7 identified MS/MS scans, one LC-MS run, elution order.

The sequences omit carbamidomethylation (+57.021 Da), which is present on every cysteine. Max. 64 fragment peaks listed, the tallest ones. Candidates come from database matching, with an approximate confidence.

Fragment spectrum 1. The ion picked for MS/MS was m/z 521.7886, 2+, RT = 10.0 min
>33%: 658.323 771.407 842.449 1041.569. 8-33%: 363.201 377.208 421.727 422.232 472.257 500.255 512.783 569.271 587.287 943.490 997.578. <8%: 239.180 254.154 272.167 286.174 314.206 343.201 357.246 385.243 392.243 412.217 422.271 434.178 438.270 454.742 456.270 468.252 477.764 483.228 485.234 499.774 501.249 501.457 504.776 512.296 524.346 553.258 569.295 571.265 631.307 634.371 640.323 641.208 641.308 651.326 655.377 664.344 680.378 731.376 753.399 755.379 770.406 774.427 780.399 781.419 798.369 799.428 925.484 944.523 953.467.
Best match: VTALASHTSR (99%)
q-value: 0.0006
Annotated peaks:
y3 363.20
y4 500.26
y5 587.29
y6 658.32
y7 771.41
y8 842.45
y8 2+ 421.73
y9 943.49
y9 2+ 472.26
b4 385.24
b7 680.38
b8 781.42
y4-NH3 483.23
y5-H2O 569.27
y6-H2O 640.32
y6-NH3 641.31
y7-H2O 753.40
y7-H2O 2+ 377.21
y9-H2O 925.48
b3-H2O 254.15
b5-H2O 438.27
a4 357.25
precursor-H2O 2+ 512.78
TAL internal 286.17

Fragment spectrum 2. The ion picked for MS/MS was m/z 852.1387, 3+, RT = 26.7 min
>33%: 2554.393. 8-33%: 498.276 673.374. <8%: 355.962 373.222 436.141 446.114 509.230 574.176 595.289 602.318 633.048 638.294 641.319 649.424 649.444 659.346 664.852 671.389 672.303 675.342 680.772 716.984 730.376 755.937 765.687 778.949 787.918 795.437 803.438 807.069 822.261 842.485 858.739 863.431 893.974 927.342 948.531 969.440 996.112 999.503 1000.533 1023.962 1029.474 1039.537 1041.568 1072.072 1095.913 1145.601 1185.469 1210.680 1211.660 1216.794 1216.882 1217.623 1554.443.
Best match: IGQIMKPNTPHKPLPATAGEGAVAR (90%)
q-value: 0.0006
Annotated peaks:
y6 602.32
y7 659.35
y8 730.38
y11 999.50
y18 2+ 893.97
y21 2+ 1072.07
b6 671.39
b11 1217.62
b12 2+ 673.37
b18 2+ 948.53
b20 2+ 1041.57
b12-NH3 2+ 664.85
precursor 2554.39

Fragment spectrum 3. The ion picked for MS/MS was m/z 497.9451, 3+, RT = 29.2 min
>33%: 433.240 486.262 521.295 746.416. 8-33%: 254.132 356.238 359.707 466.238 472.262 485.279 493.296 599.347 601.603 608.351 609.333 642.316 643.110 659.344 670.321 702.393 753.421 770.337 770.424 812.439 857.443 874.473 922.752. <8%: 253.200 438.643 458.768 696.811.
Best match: LRNHPQFVLPDR (90%)
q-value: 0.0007
Annotated peaks:
y5 599.35
y7 874.47
y8 2+ 486.26
b4 521.30
b6 746.42
b11 2+ 659.34
y7-NH3 857.44
a3 356.24
a4 493.30

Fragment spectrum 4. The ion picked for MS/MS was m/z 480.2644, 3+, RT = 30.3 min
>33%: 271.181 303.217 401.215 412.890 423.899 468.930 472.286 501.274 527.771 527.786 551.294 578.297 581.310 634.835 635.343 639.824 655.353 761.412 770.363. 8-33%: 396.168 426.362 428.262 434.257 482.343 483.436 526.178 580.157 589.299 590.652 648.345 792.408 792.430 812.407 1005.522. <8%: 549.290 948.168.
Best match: GLLTDKYVDMKR (99%)
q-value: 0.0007
Annotated peaks:
y2 303.22
y3 434.26
y4 549.29
y5 648.35
y8 2+ 527.77
y9 2+ 578.30
y10 2+ 634.84
b9 1005.52

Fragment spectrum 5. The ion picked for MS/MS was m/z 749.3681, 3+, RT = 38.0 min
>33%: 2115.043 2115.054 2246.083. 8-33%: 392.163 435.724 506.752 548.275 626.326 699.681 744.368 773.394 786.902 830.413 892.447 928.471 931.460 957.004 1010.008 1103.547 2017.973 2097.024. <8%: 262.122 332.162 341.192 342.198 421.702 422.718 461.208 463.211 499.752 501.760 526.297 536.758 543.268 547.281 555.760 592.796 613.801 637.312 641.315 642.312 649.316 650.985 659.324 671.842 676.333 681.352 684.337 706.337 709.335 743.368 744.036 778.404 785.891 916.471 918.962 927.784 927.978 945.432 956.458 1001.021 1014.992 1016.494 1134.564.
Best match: MPYAGRPPMAATATGFGEVHGK (99%)
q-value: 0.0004
Annotated peaks:
y3 341.19
y6 626.33
y7 773.39
y8 830.41
y9 931.46
y10 2+ 501.76
y11 1103.55
y16 2+ 785.89
y18 2+ 892.45
y19 2+ 927.98
y20 2017.97
y21 2115.04
b3 392.16
b6 676.33
b8 2+ 435.72
b10 2+ 536.76
y11-H2O 2+ 543.27
y19-H2O 2+ 918.96
y21-H2O 2097.02
b12-H2O 2+ 613.80
b13-H2O 2+ 649.32
precursor-H2O 3+ 743.37
precursor 2246.08
PYA internal 332.16

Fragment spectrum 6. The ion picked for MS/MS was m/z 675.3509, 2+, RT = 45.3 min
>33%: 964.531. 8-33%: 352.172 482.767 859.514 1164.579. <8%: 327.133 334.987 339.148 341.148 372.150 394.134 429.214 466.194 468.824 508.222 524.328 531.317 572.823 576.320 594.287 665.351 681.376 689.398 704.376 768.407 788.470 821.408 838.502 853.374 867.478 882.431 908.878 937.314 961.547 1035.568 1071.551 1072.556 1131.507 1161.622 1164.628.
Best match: GQEAPVSYVMIR (99%)
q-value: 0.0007
Annotated peaks:
y5 681.38
y6 768.41
y7 867.48
y8 964.53
y8 2+ 482.77
y9 1035.57
b5-NH3 466.19

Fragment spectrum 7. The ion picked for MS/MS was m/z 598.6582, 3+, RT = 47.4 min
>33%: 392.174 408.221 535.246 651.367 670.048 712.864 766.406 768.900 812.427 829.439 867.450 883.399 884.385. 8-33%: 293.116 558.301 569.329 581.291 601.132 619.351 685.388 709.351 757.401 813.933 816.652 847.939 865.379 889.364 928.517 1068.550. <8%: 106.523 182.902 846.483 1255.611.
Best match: VASLGKEELTDVIYEK (90%)
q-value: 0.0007
Annotated peaks:
y5 651.37
y6 766.41
y7 867.45
y13 2+ 768.90
y14 2+ 812.43
y15 2+ 847.94
b7 685.39

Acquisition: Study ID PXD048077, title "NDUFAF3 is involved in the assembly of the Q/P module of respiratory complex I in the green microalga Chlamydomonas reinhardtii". Sample from Chlamydomonas reinhardtii. Experimental condition: material: purified mitochondria; extract: immunoprecipitation eluate. The protein sample was treated with trypsin for digestion. The measurements were made on Q Exactive.